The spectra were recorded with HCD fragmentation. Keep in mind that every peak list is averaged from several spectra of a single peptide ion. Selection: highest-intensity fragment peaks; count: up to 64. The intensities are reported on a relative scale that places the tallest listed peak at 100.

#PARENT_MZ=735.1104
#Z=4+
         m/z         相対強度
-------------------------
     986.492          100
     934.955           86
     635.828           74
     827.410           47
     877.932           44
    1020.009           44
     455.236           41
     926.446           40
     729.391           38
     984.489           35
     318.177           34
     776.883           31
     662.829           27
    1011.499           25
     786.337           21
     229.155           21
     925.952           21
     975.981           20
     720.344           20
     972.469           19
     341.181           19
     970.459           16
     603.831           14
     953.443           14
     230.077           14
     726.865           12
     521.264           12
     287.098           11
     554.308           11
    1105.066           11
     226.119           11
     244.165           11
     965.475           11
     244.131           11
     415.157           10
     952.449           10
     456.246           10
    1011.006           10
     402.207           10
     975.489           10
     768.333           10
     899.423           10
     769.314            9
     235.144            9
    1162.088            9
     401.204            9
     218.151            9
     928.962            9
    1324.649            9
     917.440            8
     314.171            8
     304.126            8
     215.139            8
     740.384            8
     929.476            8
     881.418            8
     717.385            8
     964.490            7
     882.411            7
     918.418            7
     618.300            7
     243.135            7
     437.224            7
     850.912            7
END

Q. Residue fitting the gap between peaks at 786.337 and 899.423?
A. A difference of 113.086 is observed; it matches leucine or isoleucine (L/I), residue mass 113.084.

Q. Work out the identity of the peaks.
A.
mz,ion
215.139,internal TL
230.077,b3
244.131,y3-NH3
287.098,b4
318.177,y4
415.157,b5
455.236,y5
456.246,y5 isotope
554.308,y6
662.829,y12++
720.344,y13++
740.384,y7
768.333,b9-H2O
769.314,b9-NH3
776.883,y14++
786.337,b9
827.410,y15++
877.932,y16++
881.418,b10-H2O
882.411,b10-H2O isotope
899.423,b10
925.952,y17-H2O++
926.446,y17-NH3++
934.955,y17++
952.449,b11-H2O
970.459,b11
975.489,y18-H2O++
975.981,y18-NH3++
984.489,y18++
1011.006,y19-H2O++
1011.499,y19-NH3++
1020.009,y19++
1105.066,y21++
1162.088,y22++
1324.649,y12

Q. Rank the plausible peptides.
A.
1. DGGGQSLNGLAVNTTLDNRGEQWVHGGGK (very high)

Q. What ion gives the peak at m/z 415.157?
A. You are looking at b5 at m/z 415.157, which corresponds to the first 5 residues (DGGGQ), charge 1+.

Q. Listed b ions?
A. b3, b4, b5, b9, b10 and b11.